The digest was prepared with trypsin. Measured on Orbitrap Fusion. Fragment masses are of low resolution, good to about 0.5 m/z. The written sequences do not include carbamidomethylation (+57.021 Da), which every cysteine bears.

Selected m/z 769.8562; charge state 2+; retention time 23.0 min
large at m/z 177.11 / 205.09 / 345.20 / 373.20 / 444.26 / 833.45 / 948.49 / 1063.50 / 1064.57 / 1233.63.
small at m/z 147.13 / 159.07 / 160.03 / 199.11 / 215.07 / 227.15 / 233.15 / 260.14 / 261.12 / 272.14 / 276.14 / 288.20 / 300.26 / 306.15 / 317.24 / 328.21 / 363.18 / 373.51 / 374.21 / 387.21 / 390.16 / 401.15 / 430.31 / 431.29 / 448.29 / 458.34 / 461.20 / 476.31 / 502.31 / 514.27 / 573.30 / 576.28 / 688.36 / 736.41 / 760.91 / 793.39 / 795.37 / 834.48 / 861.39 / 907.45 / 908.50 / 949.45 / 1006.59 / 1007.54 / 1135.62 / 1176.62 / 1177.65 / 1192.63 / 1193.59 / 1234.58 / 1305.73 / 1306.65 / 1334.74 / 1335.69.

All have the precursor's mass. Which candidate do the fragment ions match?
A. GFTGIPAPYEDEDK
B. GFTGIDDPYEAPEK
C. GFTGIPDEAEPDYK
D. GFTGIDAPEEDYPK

B, peptide GFTGIDDPYEAPEK. Matched b and y ions stand at 11 for A, 16 for B, 11 for C and 10 for D.

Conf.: 99%
Peak assignments: y1 (147.13) | a2 (177.11) | b2 (205.09) | y2 (276.14) | b3-18 (288.20) | b3 (306.15) | b4-18 (345.20) | b4 (363.18) | y3 (373.20) | y4 (444.26) | a5 (448.29) | b5-18 (458.34) | b5 (476.31) | y5 or b6-18 (573.30) | b7-18 (688.36) | y6 (736.41) | p-18^2 (760.91) | y7 (833.45) | y7 iso1 (834.48) | y8 (948.49) | y8 iso1 (949.45) | y9 (1063.50) | y9 iso1 (1064.57) | y10 (1176.62) | y10 iso1 (1177.65) | y11 (1233.63) | y11 iso1 (1234.58) | y12 (1334.74) | y12 iso1 (1335.69)